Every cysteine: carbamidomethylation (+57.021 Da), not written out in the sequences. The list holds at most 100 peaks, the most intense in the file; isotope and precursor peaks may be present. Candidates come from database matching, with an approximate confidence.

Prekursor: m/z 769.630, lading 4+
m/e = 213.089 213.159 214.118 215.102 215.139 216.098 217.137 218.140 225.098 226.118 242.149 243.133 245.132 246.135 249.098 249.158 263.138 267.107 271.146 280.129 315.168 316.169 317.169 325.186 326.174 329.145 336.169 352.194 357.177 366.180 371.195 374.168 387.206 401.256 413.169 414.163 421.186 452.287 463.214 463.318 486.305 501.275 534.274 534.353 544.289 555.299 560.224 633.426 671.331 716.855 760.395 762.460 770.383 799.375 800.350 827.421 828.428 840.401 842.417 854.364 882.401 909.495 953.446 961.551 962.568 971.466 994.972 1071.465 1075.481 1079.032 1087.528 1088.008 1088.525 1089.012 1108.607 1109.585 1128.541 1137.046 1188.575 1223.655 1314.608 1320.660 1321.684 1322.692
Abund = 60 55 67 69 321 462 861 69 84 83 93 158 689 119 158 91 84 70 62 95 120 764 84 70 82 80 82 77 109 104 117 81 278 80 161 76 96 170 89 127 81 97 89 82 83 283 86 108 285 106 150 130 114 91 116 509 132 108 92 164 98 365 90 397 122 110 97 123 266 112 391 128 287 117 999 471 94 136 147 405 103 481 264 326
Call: IMALASSQ[Deamidated]VGEDSLSHQPDPAIGVHLMDR
ID confidence: possible, 45%
Alternative assignments: IMALASSQVGEDSLSHQ[Deamidated]PDPAIGVHLMDR, possible, 45%
Protein: GPI-anchor transamidase (PIGK, Q92643) | Species: Homo sapiens
Explained peaks, taking the likeliest candidate: {"421.186": "y3 +MDR", "534.274": "y4 +L", "671.331": "y5 +H", "336.169": "y5^2", "827.421": "y7 +GV", "1108.607": "y10 +PAI", "1320.660": "y12 +PD", "1087.528": "y20^2", "1137.046": "y21^2 +V", "245.132": "b2 +IM", "316.169": "b3 +A", "1128.541": "y21-NH3^2", "217.137": "a2", "242.149": "int AIG", "387.206": "int MALA", "218.140": "a2 iso1", "246.135": "b2 iso1", "828.428": "y7 iso1"}

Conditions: The sample derives from Homo sapiens. The sample: material: cultured cells; fraction: HILIC fraction 10. Fragment ions were generated by HCD.